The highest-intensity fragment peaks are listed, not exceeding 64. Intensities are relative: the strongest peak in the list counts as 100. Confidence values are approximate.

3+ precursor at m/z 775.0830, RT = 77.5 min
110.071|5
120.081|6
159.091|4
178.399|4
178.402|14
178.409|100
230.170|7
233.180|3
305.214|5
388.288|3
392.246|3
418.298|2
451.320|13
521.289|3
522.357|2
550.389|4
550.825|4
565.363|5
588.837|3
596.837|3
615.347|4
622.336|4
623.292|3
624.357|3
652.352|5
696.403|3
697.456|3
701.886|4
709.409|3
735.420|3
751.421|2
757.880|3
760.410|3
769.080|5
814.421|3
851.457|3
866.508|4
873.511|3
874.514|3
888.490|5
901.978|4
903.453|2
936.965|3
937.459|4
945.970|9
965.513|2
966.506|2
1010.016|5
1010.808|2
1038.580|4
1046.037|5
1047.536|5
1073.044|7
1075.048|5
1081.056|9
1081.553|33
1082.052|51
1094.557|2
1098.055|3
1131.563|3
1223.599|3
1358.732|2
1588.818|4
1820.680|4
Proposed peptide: none found
Precursor neutral mass: 2322.227 Da

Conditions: Species: Homo sapiens. Cleaved with trypsin. Fragmentation: HCD; instrument: Orbitrap Fusion Lumos.